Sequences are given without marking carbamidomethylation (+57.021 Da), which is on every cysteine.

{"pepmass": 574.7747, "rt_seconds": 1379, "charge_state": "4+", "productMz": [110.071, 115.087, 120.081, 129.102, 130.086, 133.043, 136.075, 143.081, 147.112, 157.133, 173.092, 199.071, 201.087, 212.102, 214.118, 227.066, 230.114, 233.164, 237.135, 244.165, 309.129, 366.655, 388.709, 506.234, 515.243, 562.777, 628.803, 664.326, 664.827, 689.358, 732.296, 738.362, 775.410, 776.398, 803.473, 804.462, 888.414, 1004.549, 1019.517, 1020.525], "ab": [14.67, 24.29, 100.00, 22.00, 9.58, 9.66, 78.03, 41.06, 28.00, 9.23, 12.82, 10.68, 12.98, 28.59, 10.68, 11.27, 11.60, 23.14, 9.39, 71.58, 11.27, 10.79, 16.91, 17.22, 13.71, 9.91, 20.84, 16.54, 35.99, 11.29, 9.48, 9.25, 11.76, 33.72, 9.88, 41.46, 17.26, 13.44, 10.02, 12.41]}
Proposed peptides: {"VHNEHDPISLNYTSGTTADPK": "90%"}
Molecular formula: C98H150N28O36; Cleavages seen: 7 of 20; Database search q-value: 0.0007; Neutral mass: 2295.070 Da
Assignments:
immonium Y: 136.075
y2: 244.165
y1: 147.112
y1-H2O: 129.102
b11²⁺: 628.803
b9-H2O²⁺: 506.234
immonium H: 110.071
b9²⁺: 515.243
y7: 689.358
b6²⁺: 366.655
b10-H2O²⁺: 562.777
y1-NH3: 130.086
b6: 732.296
b2: 237.135

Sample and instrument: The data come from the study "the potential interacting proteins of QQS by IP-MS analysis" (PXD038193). The biological material was derived from Arabidopsis thaliana. Recorded for this sample: material: anthers; time: flower stage 12-15; genotype: QQS overexpression (35S:QQS-Flag); extract: anti-FLAG immunoprecipitation. Cleaved with trypsin. Fragmentation: HCD; instrument: LTQ.